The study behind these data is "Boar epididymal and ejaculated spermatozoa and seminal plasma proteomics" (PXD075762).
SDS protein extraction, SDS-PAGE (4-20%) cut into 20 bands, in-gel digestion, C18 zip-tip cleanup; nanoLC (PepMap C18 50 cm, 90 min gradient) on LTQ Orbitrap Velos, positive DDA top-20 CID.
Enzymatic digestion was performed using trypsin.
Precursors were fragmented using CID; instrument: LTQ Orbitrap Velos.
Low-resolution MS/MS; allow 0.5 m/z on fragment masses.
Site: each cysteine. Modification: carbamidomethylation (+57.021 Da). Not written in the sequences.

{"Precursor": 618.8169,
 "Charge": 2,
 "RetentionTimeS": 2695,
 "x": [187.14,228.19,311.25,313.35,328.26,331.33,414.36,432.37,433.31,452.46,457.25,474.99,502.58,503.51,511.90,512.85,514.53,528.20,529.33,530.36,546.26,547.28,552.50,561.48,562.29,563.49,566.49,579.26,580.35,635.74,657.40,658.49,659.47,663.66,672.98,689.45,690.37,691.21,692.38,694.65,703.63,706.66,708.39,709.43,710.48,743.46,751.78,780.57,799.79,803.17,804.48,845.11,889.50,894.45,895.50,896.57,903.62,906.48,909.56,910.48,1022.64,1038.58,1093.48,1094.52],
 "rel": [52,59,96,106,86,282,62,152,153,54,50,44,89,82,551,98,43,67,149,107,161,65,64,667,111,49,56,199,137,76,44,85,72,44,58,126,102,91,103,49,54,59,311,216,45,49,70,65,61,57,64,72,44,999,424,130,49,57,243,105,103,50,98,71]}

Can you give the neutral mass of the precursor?
1235.619 Da, the result of (m/z minus 1.00728) times 2.

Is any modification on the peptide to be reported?
No, nothing to report.

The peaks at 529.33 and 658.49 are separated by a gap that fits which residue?
They sit 129.16 apart, and that matches glutamate (E) (residue mass 129.04).

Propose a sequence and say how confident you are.
* DVKWEFTPSK (confidence 0.99)

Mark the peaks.
y7 = 894.45; y9 2+ = 561.48; y8 2+ = 511.90; y7 isotope = 895.50; y6 = 708.39; y3 = 331.33; y5 = 579.26; y4 = 432.37; b4 = 529.33; y3-H2O = 313.35; y8 = 1022.64; b5 = 658.49; y4-H2O = 414.36; b7 = 906.48; a2 = 187.14; b7-NH3 = 889.50